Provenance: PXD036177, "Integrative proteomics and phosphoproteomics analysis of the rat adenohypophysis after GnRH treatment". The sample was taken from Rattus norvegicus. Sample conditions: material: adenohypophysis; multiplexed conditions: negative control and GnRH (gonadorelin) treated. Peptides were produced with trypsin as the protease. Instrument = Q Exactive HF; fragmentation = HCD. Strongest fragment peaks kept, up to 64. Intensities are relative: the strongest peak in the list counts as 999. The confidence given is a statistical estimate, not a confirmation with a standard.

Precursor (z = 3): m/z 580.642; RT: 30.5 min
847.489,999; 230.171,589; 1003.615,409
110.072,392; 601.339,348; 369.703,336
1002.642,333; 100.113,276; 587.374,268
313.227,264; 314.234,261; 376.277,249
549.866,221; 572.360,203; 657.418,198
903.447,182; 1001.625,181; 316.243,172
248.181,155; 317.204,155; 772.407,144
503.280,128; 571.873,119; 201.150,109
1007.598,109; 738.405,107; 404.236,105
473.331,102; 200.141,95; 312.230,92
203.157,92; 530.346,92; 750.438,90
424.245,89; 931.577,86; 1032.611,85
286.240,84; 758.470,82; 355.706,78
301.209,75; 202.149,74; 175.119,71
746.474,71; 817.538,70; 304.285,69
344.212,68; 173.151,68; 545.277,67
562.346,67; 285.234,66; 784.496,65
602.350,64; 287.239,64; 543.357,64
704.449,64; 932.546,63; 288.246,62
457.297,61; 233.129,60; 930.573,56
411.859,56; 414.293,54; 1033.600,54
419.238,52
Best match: (+229.16)-EIEHVMNLGNQAR (prob. 98%)
Mods: a TMT 6/10/11-plex tag on the N-terminus | Formula: C70[13C]4H123N22[15N]O23S | Bonds covered: 6 of 12 | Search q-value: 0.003 | Source protein: Kinesin-like protein KIF3C (Kif3c, O55165) | Position in protein: 190-202 | Taxon: Rattus norvegicus | Measured neutral mass: 1738.904 Da
Labelled peaks:
| m/z | ion |
|---|---|
| 110.072 | imm H |
| 175.119 | y1 |
| 230.171 | tag ion |
| 369.703 | b4++ |
| 419.238 | b5++ |
| 545.277 | y5 |
| 601.339 | b3 |
| 738.405 | b4 |
| 772.407 | y7 |
| 903.447 | y8 |